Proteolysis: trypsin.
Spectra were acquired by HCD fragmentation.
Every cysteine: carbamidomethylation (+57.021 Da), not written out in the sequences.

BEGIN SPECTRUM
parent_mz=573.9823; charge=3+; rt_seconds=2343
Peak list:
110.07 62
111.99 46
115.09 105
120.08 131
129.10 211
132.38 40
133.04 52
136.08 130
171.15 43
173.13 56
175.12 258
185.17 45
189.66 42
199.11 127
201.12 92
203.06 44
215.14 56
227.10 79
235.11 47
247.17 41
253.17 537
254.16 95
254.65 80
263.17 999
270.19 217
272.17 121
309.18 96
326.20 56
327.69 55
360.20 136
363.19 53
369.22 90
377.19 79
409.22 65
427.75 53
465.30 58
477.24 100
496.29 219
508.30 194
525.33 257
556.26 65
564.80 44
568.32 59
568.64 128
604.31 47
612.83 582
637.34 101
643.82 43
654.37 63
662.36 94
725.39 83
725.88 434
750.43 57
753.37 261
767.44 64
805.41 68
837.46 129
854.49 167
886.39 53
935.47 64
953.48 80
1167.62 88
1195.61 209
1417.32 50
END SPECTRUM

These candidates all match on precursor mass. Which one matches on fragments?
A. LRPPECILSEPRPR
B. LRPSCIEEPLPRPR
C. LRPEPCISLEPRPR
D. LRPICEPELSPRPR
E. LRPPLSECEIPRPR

C

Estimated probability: 99%
Matched peaks: [(133.04, "imm(C(cam))"), (173.13, "internal-IS-CO"), (175.12, "y1"), (199.11, "internal-PE-CO"), (201.12, "internal-IS"), (227.10, "internal-PE"), (253.17, "b2-NH3"), (254.16, "y2-H2O"), (254.65, "y4-NH3²⁺"), (263.17, "y4²⁺"), (270.19, "b2"), (272.17, "y2"), (327.69, "y5²⁺"), (377.19, "b6²⁺"), (427.75, "y7²⁺"), (477.24, "b8²⁺"), (496.29, "b4"), (508.30, "y4-NH3"), (525.33, "y4"), (568.32, "precursor-NH3³⁺"), (604.31, "y10-NH3²⁺"), (612.83, "y10²⁺"), (637.34, "y5-NH3"), (654.37, "y5"), (725.88, "y12²⁺"), (750.43, "y6-NH3"), (753.37, "b6"), (767.44, "y6"), (837.46, "y7-NH3"), (854.49, "y7"), (935.47, "b8-H2O"), (953.48, "b8"), (1167.62, "a10"), (1195.61, "b10")]